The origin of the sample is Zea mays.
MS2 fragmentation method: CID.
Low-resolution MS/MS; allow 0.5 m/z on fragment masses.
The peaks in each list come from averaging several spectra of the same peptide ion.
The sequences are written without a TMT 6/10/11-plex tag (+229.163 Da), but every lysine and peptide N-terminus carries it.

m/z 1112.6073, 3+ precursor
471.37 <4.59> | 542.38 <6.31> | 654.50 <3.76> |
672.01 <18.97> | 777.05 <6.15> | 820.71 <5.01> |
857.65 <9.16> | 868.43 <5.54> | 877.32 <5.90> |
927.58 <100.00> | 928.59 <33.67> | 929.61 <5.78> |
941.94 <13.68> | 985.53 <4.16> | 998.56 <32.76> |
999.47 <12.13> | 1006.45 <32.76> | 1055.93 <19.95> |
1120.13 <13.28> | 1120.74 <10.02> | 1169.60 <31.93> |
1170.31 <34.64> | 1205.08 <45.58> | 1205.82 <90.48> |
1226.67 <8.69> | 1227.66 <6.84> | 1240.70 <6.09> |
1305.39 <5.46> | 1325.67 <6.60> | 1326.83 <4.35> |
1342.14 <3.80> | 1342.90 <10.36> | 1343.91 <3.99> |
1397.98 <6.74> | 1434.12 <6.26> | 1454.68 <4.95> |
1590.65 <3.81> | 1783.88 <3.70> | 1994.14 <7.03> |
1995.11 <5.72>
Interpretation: AAVAWEAGKPLSIEEVEVAPPQAMEVR
Reliability: very high
Modifications: only the fixed ones
Calculated monoisotopic mass: 3334.8001 Da
Backbone bonds with an ion: 14 of 26
Protein: Alcohol dehydrogenase 1 (ADH1, P00333)
Protein positions: 12-38
Order not shown by the fragments: A1-V3, W5-E6, A7-G8, P10-L11, P20-R27
Interpreted peaks: 471.37 b3, 542.38 b4, 672.01 b9++, 777.05 b11++, 820.71 b12++, 857.65 b6, 877.32 b13++, 927.58 y8, 941.94 b14++, 985.53 b8, 998.56 y9, 999.47 y9 isotope, 1006.45 b15++, 1055.93 b16++, 1120.13 b17++, 1169.60 b18++, 1205.08 y20++ or b19++, 1226.67 y11, 1227.66 y11 isotope, 1325.67 y12, 1326.83 y12 isotope, 1342.90 b9, 1343.91 b9 isotope, 1397.98 y23++, 1454.68 y13, 1783.88 y16, 1994.14 y18, 1995.11 y18 isotope